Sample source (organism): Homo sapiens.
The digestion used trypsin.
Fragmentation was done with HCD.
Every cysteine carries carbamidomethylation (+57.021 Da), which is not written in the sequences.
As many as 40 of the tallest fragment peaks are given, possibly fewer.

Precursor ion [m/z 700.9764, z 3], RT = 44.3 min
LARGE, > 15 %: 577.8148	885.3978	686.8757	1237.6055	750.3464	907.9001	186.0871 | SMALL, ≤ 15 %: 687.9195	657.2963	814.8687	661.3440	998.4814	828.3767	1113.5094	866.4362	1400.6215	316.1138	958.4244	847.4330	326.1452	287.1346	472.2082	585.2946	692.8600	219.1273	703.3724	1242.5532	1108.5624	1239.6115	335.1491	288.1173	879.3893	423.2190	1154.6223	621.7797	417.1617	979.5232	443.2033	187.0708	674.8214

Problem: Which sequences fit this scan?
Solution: [Carbamyl]-AATGEEVSAEDLGGADLHCR - 0.99

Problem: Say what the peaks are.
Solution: y2+ = 335.1491, y3+ = 472.2082, y4+ = 585.2946, y7+ = 828.3767, y8+ = 885.3978, y8++ = 443.2033, y9+ = 998.4814, y10+ = 1113.5094, y11+ = 1242.5532, y11++ = 621.7797, y12++ = 657.2963, y13+ = 1400.6215, y14++ = 750.3464, y15++ = 814.8687, y16++ = 879.3893, y17++ = 907.9001, y18++ = 958.4244, b2+ = 186.0871, b3+ = 287.1346, b4-H2O+ = 326.1452, internal-GE = 187.0708, internal-TGE = 288.1173, internal-GEE = 316.1138, internal-TGEE = 417.1617

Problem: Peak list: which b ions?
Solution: b2 and b3.